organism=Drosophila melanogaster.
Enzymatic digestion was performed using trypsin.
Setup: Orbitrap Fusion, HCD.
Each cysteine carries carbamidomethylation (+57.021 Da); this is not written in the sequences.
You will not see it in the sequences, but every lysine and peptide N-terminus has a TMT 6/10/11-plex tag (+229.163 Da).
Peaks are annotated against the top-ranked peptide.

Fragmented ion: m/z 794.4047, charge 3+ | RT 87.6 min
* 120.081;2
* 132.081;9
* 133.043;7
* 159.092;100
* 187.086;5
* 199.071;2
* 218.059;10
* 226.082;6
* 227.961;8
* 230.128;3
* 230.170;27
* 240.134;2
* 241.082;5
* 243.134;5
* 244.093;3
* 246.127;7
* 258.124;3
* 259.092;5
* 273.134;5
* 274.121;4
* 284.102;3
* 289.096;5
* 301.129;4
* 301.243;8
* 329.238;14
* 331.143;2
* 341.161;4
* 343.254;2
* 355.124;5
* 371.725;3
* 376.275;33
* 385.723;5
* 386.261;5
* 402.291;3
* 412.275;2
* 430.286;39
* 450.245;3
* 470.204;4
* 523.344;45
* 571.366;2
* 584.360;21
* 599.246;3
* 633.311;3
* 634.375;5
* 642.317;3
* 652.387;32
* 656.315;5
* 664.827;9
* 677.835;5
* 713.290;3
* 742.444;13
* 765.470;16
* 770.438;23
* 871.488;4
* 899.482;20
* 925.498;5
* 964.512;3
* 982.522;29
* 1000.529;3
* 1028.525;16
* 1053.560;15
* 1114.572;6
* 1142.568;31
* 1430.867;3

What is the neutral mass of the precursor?
2380.192 Da, obtained as 3 × (m/z − 1.00728).

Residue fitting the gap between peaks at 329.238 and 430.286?
That is a gap of 101.048, so it matches threonine (T) (residue mass 101.048).

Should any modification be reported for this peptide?
Nope.

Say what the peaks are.
120.081 [imm. F]; 133.043 [imm. C(cam)]; 159.092 [imm. W]; 218.059 [int(GC)]; 226.082 [int(EN-H2O)]; 230.128 [int(WA-CO)]; 230.170 [whole tag]; 241.082 [int(EE-H2O)]; 243.134 [int(LE)]; 244.093 [int(EN)]; 246.127 [int(CL-CO)]; 258.124 [int(WA)]; 259.092 [int(EE)]; 273.134 [int(NW-CO)]; 274.121 [int(CL)]; 289.096 [int(AGC)]; 301.129 [int(NW)]; 301.243 [a(1)+]; 329.238 [b(1)+]; 331.143 [int(GCL)]; 341.161 [int(PGW)]; 376.275 [y(1)+]; 402.291 [a(2)+]; 412.275 [b(2)-H2O+]; 430.286 [b(2)+]; 470.204 [int(PGWE)]; 523.344 [y(2)+]; 584.360 [b(4)+]; 599.246 [int(PGWEE)]; 634.375 [y(3)-H2O+]; 652.387 [y(3)+]; 713.290 [int(PGWEEN)]; 742.444 [a(5)+]; 765.470 [y(4)+]; 770.438 [b(5)+]; 871.488 [a(6)+]; 899.482 [b(6)+]; 925.498 [y(5)+]; 964.512 [y(6)-H2O+]; 982.522 [y(6)+]; 1000.529 [a(7)+]; 1028.525 [b(7)+]; 1053.560 [y(7)+]; 1114.572 [a(8)+]; 1142.568 [b(8)+]

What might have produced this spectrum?
VTPGWEENWAGCLEFK
Estimated probability: 99%